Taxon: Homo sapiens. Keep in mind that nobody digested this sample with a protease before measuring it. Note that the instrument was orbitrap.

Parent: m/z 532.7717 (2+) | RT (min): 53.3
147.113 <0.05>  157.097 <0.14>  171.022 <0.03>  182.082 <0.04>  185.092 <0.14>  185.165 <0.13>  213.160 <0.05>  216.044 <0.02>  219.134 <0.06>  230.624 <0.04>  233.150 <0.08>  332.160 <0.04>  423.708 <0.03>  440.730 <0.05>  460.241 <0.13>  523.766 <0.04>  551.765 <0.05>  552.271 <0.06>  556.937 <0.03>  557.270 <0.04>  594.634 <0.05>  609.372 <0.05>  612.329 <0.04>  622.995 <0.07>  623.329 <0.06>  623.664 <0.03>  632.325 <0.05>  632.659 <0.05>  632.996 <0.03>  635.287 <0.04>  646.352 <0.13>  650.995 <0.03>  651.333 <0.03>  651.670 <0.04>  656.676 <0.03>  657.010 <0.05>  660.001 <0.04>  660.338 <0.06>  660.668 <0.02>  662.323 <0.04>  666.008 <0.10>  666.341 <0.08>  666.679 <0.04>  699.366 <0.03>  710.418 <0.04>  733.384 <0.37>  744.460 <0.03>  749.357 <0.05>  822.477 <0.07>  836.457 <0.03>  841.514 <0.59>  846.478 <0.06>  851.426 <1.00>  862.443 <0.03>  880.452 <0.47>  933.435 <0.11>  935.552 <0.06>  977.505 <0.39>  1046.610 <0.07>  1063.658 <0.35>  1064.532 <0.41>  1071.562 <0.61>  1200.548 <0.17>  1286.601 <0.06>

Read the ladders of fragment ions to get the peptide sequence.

The precursor at m/z 532.7717, charge 2+, has a neutral mass of 1063.529 Da.

y series from the C-terminal end, starting value H2O + H+ (19.018):
y2 219.134: +200.116 = maybe L/I + S, or T + V; order not shown
y 646.352: +427.218 = a stretch that the mass alone does not identify
y 733.384: +87.032 = S
y 880.452: +147.068 = F
y 977.505: +97.053 = P
MH+ exceeds the last y ion by 87.03, corresponding to S

b ladder, starting at 1.007 for a proton, read from the N-terminus:
b2 185.092: +184.085 = maybe P + S; order not shown
b3 332.160: +147.068 = F
b 662.323: +330.163 = a stretch that the mass alone does not identify
b 749.357: +87.034 = S
b 933.435: +184.078 = maybe P + S; order not shown
Last b -> MH+ - H2O (whole peptide): 113.09 = L/I

Joining the ladders at b 662.323 and y 646.352: 243.13 = maybe D + K, or R + S; order not shown
Joining the ladders at b 749.357 and y 219.134: 97.05 = P
Joining the ladders at b 933.435 and y 219.134: 87.03 = S

These singly charged ions give only part of the sequence: SPFS{243.13}SPSL. L = Leu or Ile.

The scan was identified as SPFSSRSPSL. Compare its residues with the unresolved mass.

The gap of 243.13 is SR, calculated 243.133.
Its calculated mass is 1063.530 Da, and the precursor gives 1063.529.

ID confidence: almost certain, 99%
Marked peaks: 219.134 [y2] | 646.352 [y6] | 733.384 [y7] | 880.452 [y8] | 440.730 [y8 2+] | 977.505 [y9] | 185.092 [b2] | 332.160 [b3] | 662.323 [b6] | 749.357 [b7] | 423.708 [b8 2+] | 933.435 [b9] | 862.443 [y8-H2O] | 157.097 [a2] | 523.766 [parent-H2O 2+] | 1064.532 [parent]